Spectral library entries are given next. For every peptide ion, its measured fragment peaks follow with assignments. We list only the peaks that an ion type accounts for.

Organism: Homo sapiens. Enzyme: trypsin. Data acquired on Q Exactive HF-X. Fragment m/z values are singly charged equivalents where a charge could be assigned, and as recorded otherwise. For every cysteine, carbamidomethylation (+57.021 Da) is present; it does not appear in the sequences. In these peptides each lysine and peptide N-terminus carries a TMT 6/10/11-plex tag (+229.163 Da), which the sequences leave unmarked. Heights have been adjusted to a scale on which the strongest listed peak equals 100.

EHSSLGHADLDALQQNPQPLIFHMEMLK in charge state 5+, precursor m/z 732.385
1703.858 (5.8) b(14)+; 1598.873 (6.5) y(11)-NH3+; 1575.802 (9.7) b(13)+; 1547.807 (3.6) a(13)+; 1487.834 (34.3) y(10)+; 1462.717 (64.9) b(12)+;
1444.705 (5.5) b(12)-H2O+; 1434.721 (3.6) a(12)+; 1391.679 (100.0) b(11)+; 1373.668 (9.6) b(11)-H2O+; 1276.649 (11.7) b(10)+; 1248.657 (4.2) a(10)+;
1164.615 (12.9) y(7)+; 1163.565 (49.9) b(9)+; 1048.540 (15.2) b(8)+; 1017.543 (25.4) y(6)+; 977.502 (24.9) b(7)+; 949.508 (20.4) a(7)+;
880.484 (19.9) y(5)+; 840.443 (15.5) b(6)+; 783.422 (5.5) b(5)+; 749.444 (16.8) y(4)+; 620.402 (11.8) y(3)+; 608.358 (5.3) internal-PLIFH;
496.273 (5.1) b(2)+; 489.361 (13.9) y(2)+; 436.256 (4.3) internal-PQPL; 376.277 (26.8) y(1)+; 359.214 (5.8) b(1)+; 324.229 (11.1) internal-PLI;
285.136 (8.6) internal-FH; 243.109 (4.5) internal-QN; 242.150 (3.8) internal-LQ; 230.171 (32.0) whole tag; 226.119 (28.1) internal-PQ; 211.145 (20.9) internal-PL;
198.124 (7.5) internal-PQ-CO; 183.150 (11.6) internal-PL-CO; 120.081 (14.6) imm F; 110.071 (39.0) imm H; 101.071 (23.4) imm Q
Match confidence: 0.99

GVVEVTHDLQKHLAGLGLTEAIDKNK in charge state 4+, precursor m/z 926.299
2989.755 (5.8) y(21)+; 2213.289 (7.9) b(17)+; 2156.275 (6.1) b(16)+; 2038.217 (11.3) y(15)+; 1986.159 (10.1) b(14)+; 1915.127 (15.1) b(13)+;
1901.161 (8.1) y(14)+; 1802.041 (36.0) b(12)+; 1788.070 (25.9) y(13)+; 1774.042 (22.4) a(12)+; 1717.029 (15.7) y(12)+; 1664.981 (18.5) b(11)+;
1636.984 (6.8) a(11)+; 1546.929 (10.4) y(10)+; 1376.819 (13.2) y(8)+; 1307.726 (10.1) b(10)+; 1275.771 (6.4) y(7)+; 1179.666 (11.4) b(9)+;
1146.729 (19.8) y(6)+; 1075.693 (8.0) y(5)+; 1066.578 (33.4) b(8)+; 962.608 (16.5) y(4)+; 847.580 (67.9) y(3)+; 814.493 (9.8) b(6)+;
713.443 (14.3) b(5)+; 614.373 (25.4) b(4)+; 490.321 (10.5) y(2)+; 485.330 (12.8) b(3)+; 386.262 (23.7) b(2)+; 376.277 (21.0) y(1)+;
358.266 (10.8) a(2)+; 287.194 (11.5) b(1)+; 230.171 (100.0) whole tag; 110.072 (21.9) imm H
Match confidence: 0.99